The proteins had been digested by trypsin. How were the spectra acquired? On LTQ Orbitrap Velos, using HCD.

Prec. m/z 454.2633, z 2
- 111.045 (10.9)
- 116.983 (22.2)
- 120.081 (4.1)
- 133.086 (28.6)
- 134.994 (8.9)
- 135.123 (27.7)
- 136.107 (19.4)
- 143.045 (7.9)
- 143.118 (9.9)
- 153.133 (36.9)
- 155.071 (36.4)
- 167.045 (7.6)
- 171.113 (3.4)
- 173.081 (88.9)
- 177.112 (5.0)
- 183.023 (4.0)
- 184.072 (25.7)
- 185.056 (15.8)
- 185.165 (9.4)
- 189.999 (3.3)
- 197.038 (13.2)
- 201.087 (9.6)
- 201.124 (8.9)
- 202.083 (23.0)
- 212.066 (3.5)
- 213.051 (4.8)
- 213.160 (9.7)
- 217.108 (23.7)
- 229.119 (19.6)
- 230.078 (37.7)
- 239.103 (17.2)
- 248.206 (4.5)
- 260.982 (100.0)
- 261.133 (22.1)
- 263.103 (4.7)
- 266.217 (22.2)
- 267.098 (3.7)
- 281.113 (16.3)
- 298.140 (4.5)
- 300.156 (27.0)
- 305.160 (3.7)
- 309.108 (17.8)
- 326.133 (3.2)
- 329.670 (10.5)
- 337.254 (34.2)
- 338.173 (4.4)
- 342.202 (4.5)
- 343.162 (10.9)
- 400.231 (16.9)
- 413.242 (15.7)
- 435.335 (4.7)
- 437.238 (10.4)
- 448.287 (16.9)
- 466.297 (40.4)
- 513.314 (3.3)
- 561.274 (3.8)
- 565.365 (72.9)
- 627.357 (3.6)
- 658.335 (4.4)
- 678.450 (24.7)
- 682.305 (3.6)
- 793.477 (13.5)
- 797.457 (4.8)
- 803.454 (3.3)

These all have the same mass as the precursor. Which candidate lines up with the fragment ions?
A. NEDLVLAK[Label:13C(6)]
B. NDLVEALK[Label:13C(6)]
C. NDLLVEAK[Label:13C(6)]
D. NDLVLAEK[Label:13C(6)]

NDLVEALK[Label:13C(6)] (B).

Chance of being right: 0.99
What each peak is:
ion	m/z
y1-H2O	135.123
y1-NH3	136.107
y1	153.133
a2	202.083
b2-H2O	212.066
b2-NH3	213.051
b2	230.078
y2-H2O	248.206
y2	266.217
internal VEA	300.156
b3-NH3	326.133
y3	337.254
internal LVE	342.202
b3	343.162
internal LVEA	413.242
y4-H2O	448.287
y4	466.297
y5	565.365
y6	678.450
y7	793.477